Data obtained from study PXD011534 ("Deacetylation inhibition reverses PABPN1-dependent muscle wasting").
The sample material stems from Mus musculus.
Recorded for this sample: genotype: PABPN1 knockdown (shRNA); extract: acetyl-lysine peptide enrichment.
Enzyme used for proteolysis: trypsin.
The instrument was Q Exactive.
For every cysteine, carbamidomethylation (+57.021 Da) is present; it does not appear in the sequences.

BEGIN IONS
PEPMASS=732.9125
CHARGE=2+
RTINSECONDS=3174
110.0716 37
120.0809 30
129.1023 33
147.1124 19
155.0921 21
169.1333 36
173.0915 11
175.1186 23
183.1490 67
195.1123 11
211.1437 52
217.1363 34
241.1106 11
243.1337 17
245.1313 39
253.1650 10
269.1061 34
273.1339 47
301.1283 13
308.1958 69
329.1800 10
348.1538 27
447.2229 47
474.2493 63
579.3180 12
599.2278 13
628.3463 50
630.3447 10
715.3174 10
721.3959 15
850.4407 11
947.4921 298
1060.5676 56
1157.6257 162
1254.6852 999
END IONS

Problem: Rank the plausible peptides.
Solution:
1) PLPPLPEYGGK[+42.0106]VR, probability 99%

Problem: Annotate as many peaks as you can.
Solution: 175.1186 is y_1 | 721.3959 is y_6 | 850.4407 is y_7 | 947.4921 is y_8 | 474.2493 is y_8^2 | 1060.5676 is y_9 | 1157.6257 is y_10 | 579.3180 is y_10^2 | 1254.6852 is y_11 | 211.1437 is b_2 | 308.1958 is b_3 | 183.1490 is a_2 | 195.1123 is int(PP)